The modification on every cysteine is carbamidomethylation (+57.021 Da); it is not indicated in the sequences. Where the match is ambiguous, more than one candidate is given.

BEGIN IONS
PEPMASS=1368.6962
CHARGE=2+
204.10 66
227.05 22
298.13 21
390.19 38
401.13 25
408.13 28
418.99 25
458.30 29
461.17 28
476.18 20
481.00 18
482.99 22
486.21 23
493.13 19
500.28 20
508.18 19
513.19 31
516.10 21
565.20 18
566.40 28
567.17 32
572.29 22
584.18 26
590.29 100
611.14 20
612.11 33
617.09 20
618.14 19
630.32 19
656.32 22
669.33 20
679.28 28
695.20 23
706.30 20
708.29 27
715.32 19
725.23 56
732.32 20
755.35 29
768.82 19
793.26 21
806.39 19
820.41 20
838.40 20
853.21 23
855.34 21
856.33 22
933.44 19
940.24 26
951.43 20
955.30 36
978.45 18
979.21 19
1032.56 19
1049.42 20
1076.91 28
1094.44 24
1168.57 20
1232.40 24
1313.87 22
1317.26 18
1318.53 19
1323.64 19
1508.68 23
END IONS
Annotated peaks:
590.29 y6
204.10 y2
390.19 y4
1094.44 y11
1508.68 y16
486.21 y5-NH3
572.29 y6-H2O
227.05 b2
855.34 b8
951.43 b9-NH3
838.40 b8-NH3
ID: IILGNDNDIIFAGTGQGGNYISLGEGK
Chance of being right: 90%
Modifications: none; Calculated monoisotopic mass: 2735.3766 Da; Bonds covered: 7 of 26; Neutral mass: 2735.378 Da

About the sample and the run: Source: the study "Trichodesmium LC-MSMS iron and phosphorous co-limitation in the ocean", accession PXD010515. The sample originates from Trichodesmium erythraeum IMS101. The sample: strain: IMS101. Peptides were generated by digestion with trypsin. Acquired on Orbitrap Fusion. Expect fragment mass errors of up to 0.5 m/z.